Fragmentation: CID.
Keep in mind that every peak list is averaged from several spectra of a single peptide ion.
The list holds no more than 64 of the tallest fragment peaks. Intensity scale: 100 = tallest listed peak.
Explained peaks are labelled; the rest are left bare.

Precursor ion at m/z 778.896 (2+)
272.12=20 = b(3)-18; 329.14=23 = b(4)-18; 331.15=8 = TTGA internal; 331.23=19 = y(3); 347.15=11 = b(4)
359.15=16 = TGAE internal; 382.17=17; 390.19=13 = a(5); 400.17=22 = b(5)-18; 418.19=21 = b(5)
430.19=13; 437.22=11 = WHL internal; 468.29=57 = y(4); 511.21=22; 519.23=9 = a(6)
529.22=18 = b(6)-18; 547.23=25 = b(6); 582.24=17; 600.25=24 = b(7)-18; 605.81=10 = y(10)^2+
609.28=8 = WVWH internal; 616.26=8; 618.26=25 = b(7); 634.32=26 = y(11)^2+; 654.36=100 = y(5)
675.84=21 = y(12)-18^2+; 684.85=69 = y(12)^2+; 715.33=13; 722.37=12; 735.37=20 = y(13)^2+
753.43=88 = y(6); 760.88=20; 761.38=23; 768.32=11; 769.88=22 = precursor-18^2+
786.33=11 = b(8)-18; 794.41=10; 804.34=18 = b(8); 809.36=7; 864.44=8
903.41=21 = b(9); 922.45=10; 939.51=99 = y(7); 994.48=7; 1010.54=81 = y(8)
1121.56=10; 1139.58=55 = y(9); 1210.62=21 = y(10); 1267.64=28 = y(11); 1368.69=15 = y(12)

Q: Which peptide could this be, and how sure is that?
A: STTGAEAWVWHLAK
Probability: 99%
Could also be: n/a

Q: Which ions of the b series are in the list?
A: b4, b5, b6, b7, b8 and b9.

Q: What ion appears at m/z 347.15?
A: The signal at m/z 347.15 is annotated b(4): the first 4 residues (STTG), charge 1+.